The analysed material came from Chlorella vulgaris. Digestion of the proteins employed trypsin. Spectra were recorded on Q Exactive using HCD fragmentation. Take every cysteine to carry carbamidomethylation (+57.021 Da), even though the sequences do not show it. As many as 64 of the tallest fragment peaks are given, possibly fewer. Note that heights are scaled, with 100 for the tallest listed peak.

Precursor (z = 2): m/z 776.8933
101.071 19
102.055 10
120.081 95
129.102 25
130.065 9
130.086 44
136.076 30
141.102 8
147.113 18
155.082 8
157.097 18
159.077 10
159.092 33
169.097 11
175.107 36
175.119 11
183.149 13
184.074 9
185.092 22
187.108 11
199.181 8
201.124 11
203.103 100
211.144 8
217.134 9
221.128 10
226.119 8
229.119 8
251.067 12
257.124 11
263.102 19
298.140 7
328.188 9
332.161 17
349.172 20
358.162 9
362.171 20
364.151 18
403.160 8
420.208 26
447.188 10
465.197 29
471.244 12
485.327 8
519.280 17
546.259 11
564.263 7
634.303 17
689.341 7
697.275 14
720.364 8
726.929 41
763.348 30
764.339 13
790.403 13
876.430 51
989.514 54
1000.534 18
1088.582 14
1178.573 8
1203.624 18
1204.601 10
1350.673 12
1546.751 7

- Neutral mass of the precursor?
  First m/z − 1.00728, then × 2: 1551.772 Da.

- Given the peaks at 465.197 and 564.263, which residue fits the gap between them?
  The spacing comes out at 99.066. That corresponds to valine (V), residue mass 99.068.

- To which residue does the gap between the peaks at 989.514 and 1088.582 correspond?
  The gap is 99.068, which matches valine (V), residue mass 99.068.

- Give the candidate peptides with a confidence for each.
  - TTFDVIIEDVASDK, probability 0.99

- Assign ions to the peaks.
  102.055 = Imm-E, 120.081 = Imm-F, 129.102 = y_1-H2O, 130.086 = y_1-NH3, 147.113 = y_1, 159.077 = internal AS, 175.107 = a_2, 185.092 = b_2-H2O, 203.103 = b_2, 263.102 = internal FD, 328.188 = internal DVI, 332.161 = b_3-H2O, 349.172 = y_3, 358.162 = internal IED, 362.171 = internal FDV, 364.151 = internal TFD, 420.208 = y_4, 447.188 = b_4-H2O, 465.197 = b_4, 471.244 = internal IIED, 519.280 = y_5, 546.259 = b_5-H2O, 564.263 = b_5, 634.303 = y_6, 763.348 = y_7, 876.430 = y_8, 989.514 = y_9, 1088.582 = y_10, 1203.624 = y_11, 1204.601 = b_11, 1350.673 = y_12

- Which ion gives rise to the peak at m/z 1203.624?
  Peak at m/z 1203.624, assigned y_11: the last 11 residues (DVIIEDVASDK), charge 1+.

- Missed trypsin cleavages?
  No missed sites.